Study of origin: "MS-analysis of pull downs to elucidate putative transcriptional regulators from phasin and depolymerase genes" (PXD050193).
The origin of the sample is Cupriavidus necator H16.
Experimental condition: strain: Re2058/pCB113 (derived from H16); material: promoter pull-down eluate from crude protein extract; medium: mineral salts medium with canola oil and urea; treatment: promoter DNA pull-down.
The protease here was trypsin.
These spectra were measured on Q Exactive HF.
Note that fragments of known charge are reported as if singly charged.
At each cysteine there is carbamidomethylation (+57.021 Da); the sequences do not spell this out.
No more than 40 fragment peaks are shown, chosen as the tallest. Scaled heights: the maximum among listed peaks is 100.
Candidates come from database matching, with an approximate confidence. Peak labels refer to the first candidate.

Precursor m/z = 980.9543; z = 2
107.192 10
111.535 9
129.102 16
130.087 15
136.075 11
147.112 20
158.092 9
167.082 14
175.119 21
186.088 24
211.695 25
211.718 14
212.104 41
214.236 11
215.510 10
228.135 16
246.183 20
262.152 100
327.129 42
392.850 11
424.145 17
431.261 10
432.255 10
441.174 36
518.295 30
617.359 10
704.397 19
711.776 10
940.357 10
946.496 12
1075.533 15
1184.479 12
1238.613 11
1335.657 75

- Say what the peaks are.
  129.10 y1-H2O | 130.09 y1-NH3 | 136.08 immonium Y | 147.11 y1 | 158.09 a2 | 186.09 b2 | 246.18 y2 | 327.13 internal-PND | 431.26 y4 | 441.17 internal-NPND | 518.30 y5 | 617.36 y6 | 704.40 y7 | 946.50 y9 | 1075.53 y10 | 1238.61 y11 | 1335.66 y12

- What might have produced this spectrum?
  - ANPNDNPYENQSVSGQVK 99%

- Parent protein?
  TonB-dependent receptor (E6A55_15150, A0AAE5ZFL4), residues 238 to 255 (other genes whose proteins hold it: 1).

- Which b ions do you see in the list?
  b2.